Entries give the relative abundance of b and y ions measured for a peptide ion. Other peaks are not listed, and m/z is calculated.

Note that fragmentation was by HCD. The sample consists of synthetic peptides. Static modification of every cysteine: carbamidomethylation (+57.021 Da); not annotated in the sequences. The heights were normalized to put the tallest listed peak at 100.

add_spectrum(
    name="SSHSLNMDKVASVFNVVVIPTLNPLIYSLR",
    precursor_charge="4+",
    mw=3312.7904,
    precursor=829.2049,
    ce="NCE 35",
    ions={175.119: (13, "y1"), 288.203: (3, "y2"), 312.130: (7, "b3"), 375.235: (6, "y3"), 399.162: (5, "b4"), 431.263: (14, "y7++"), 512.246: (7, "b5"), 538.298: (21, "y4"), 539.928: (6, "b15+++"), 550.264: (5, "b10++"), 572.951: (5, "b16+++"), 585.782: (4, "b11++"), 605.973: (2, "b17+++"), 626.289: (7, "b6"), 629.298: (6, "b12++"), 643.877: (26, "y11++"), 651.382: (17, "y5"), 678.832: (21, "b13++"), 700.419: (4, "y12++"), 752.367: (20, "b14++"), 757.330: (8, "b7"), 764.466: (7, "y6"), 809.388: (64, "b15++"), 818.433: (3, "b23+++"), 858.922: (57, "b16++"), 861.519: (58, "y7"), 872.357: (7, "b8"), 908.457: (25, "b17++"), 957.991: (9, "b18++"), 975.562: (33, "y8"), 1088.646: (12, "y9"), 1099.520: (6, "b10"), 1170.557: (9, "b11"), 1189.694: (11, "y10"), 1286.747: (100, "y11"), 1356.658: (4, "b13"), 1399.831: (11, "y12"), 1498.899: (7, "y13")}
)

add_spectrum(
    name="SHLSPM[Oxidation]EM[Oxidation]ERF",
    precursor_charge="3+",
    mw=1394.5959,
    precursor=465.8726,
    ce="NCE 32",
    ions={166.086: (9, "y1"), 225.098: (65, "b2"), 261.637: (14, "b5++"), 299.636: (2, "y4++"), 322.187: (13, "y2"), 335.155: (9, "b6++"), 338.182: (28, "b3"), 364.158: (2, "y5++"), 399.676: (2, "b7++"), 425.214: (100, "b4"), 451.230: (32, "y3"), 486.202: (12, "y7++"), 522.267: (25, "b5"), 598.265: (30, "y4"), 669.302: (10, "b6"), 727.308: (44, "y5"), 798.345: (4, "b7"), 874.343: (3, "y6")}
)

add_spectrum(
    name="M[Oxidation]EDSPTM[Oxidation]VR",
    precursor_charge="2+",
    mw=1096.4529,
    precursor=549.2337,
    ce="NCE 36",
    ions={175.119: (46, "y1"), 274.187: (12, "y2"), 277.085: (43, "b2"), 310.165: (18, "y5++"), 392.112: (24, "b3"), 421.223: (10, "y3"), 522.270: (38, "y4"), 619.323: (100, "y5"), 706.355: (88, "y6"), 821.382: (57, "y7"), 950.425: (9, "y8")}
)

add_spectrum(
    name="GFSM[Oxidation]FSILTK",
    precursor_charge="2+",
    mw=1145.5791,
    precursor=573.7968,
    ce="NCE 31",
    ions={147.113: (21, "y1"), 205.097: (30, "b2"), 248.160: (32, "y2"), 292.129: (15, "b3"), 361.245: (25, "y3"), 428.236: (7, "y7++"), 439.165: (4, "b4"), 471.752: (17, "y8++"), 474.329: (9, "y4"), 545.286: (7, "y9++"), 561.361: (38, "y5"), 586.233: (2, "b5"), 708.429: (100, "y6"), 855.464: (27, "y7"), 899.433: (1, "b8"), 942.496: (67, "y8")}
)

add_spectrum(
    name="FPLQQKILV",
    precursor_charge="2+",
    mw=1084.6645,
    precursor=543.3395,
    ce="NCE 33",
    ions={118.086: (24, "y1"), 231.170: (100, "y2"), 245.128: (57, "b2"), 344.254: (3, "y3"), 358.213: (15, "b3"), 371.716: (8, "b6++"), 421.279: (3, "y7++"), 428.258: (41, "b7++"), 469.805: (90, "y8++"), 472.349: (22, "y4"), 484.800: (23, "b8++"), 486.271: (27, "b4"), 600.408: (21, "y5"), 614.330: (31, "b5"), 728.466: (31, "y6"), 742.425: (78, "b6"), 841.551: (31, "y7"), 855.509: (72, "b7"), 938.603: (13, "y8"), 968.593: (12, "b8")}
)

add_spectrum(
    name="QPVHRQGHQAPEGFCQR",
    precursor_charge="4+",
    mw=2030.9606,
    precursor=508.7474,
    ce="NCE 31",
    ions={175.119: (13, "y1"), 226.119: (3, "b2"), 232.108: (7, "y3++"), 303.178: (19, "y2"), 305.642: (8, "y4++"), 314.167: (16, "b8+++"), 325.187: (2, "b3"), 447.200: (83, "y7++"), 462.246: (57, "b4"), 463.208: (91, "y3"), 470.747: (21, "b8++"), 482.719: (3, "y8++"), 570.294: (7, "b10++"), 610.277: (22, "y4"), 635.308: (3, "y16+++"), 667.298: (100, "y5"), 683.342: (16, "b12++"), 796.341: (39, "y6"), 893.393: (64, "y7"), 964.431: (4, "y8")}
)

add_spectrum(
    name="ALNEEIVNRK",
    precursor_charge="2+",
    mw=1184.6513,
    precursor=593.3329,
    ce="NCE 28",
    ions={147.113: (4, "y1"), 185.128: (31, "b2"), 299.171: (20, "b3"), 303.214: (5, "y2"), 379.730: (3, "y6++"), 417.257: (22, "y3"), 428.214: (12, "b4"), 444.251: (8, "y7++"), 501.272: (100, "y8++"), 516.325: (51, "y4"), 520.280: (1, "b9++"), 557.257: (16, "b5"), 557.814: (31, "y9++"), 629.409: (51, "y5"), 670.341: (6, "b6"), 758.452: (62, "y6"), 769.409: (1, "b7"), 887.495: (41, "y7"), 1001.537: (71, "y8"), 1039.553: (4, "b9"), 1114.621: (1, "y9")}
)

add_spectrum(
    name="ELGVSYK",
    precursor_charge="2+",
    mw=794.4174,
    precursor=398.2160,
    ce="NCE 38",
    ions={147.113: (89, "y1"), 243.134: (3, "b2"), 310.176: (53, "y2"), 397.208: (100, "y3"), 496.277: (8, "y4"), 553.298: (58, "y5")}
)

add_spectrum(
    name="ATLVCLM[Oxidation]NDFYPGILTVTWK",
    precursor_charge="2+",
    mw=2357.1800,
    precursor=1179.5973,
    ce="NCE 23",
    ions={333.192: (7, "y2"), 385.245: (7, "b4"), 434.240: (31, "y3"), 533.308: (9, "y4"), 545.275: (6, "b5"), 634.356: (22, "y5"), 658.359: (7, "b6"), 747.440: (29, "y6"), 805.395: (7, "b7"), 987.479: (26, "y16++"), 1014.598: (100, "y9"), 1034.464: (8, "b9"), 1037.013: (22, "y17++"), 1177.662: (29, "y10"), 1181.533: (11, "b10"), 1344.596: (36, "b11")}
)

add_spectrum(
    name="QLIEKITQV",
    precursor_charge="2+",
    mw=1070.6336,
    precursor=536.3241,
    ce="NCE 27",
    ions={118.086: (78, "y1"), 242.150: (37, "b2"), 246.145: (37, "y2"), 460.277: (37, "y4"), 588.372: (30, "y5"), 717.414: (70, "y6"), 826.503: (36, "b7"), 830.498: (100, "y7"), 943.582: (40, "y8")}
)

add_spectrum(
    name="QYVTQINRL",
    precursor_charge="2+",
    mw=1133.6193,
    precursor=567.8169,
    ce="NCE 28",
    ions={132.102: (1, "y1"), 288.203: (6, "y2"), 292.129: (23, "b2"), 322.198: (1, "y5++"), 372.722: (13, "y6++"), 391.198: (14, "b3"), 402.246: (30, "y3"), 422.256: (3, "y7++"), 492.245: (3, "b4"), 502.270: (15, "b8++"), 503.788: (1, "y8++"), 515.330: (47, "y4"), 620.304: (1, "b5"), 643.389: (39, "y5"), 733.388: (1, "b6"), 744.436: (100, "y6"), 843.505: (71, "y7"), 1006.568: (7, "y8")}
)

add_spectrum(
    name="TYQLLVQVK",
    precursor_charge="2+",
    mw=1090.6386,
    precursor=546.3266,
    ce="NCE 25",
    ions={147.113: (12, "y1"), 246.181: (12, "y2"), 265.118: (69, "b2"), 293.700: (3, "y5++"), 350.242: (1, "y6++"), 374.240: (27, "y3"), 393.177: (41, "b3"), 414.271: (27, "y7++"), 473.308: (47, "y4"), 495.803: (13, "y8++"), 506.261: (17, "b4"), 586.392: (55, "y5"), 619.345: (7, "b5"), 699.476: (75, "y6"), 718.413: (3, "b6"), 827.535: (100, "y7"), 846.472: (1, "b7"), 945.540: (2, "b8"), 990.598: (2, "y8")}
)

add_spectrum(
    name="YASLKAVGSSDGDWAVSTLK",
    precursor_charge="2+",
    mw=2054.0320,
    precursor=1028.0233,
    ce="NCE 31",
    ions={147.113: (13, "y1"), 235.108: (23, "b2"), 260.197: (10, "y2"), 322.140: (48, "b3"), 361.245: (9, "y3"), 435.224: (8, "b4"), 448.277: (36, "y4"), 547.345: (19, "y5"), 563.319: (14, "b5"), 618.382: (14, "y6"), 634.356: (55, "b6"), 719.336: (11, "b14++"), 733.424: (43, "b7"), 754.854: (8, "b15++"), 804.461: (24, "y7"), 810.915: (29, "y16++"), 910.973: (12, "y18++"), 976.510: (15, "y9"), 1091.537: (10, "y10"), 1178.569: (18, "y11"), 1251.585: (15, "b13"), 1265.601: (16, "y12"), 1322.622: (100, "y13"), 1421.691: (46, "y14"), 1492.728: (73, "y15"), 1508.702: (8, "b15"), 1620.823: (13, "y16")}
)

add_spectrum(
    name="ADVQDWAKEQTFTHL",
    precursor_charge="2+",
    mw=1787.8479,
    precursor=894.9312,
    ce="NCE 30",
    ions={187.071: (12, "b2"), 269.161: (100, "y2"), 286.140: (28, "b3"), 370.208: (32, "y3"), 414.198: (9, "b4"), 502.264: (2, "y8++"), 517.277: (13, "y4"), 529.225: (27, "b5"), 537.783: (2, "y9++"), 618.325: (15, "y5"), 630.822: (8, "y10++"), 636.796: (2, "b11++"), 688.336: (10, "y11++"), 746.383: (9, "y6"), 752.365: (8, "y12++"), 786.342: (13, "b7"), 801.899: (12, "y13++"), 829.384: (5, "b14++"), 859.413: (4, "y14++"), 875.426: (23, "y7"), 914.437: (2, "b8"), 1003.521: (29, "y8"), 1043.479: (10, "b9"), 1074.558: (33, "y9"), 1171.538: (6, "b10"), 1260.637: (19, "y10"), 1272.585: (5, "b11"), 1375.664: (19, "y11"), 1419.654: (3, "b12"), 1503.723: (12, "y12"), 1520.702: (5, "b13")}
)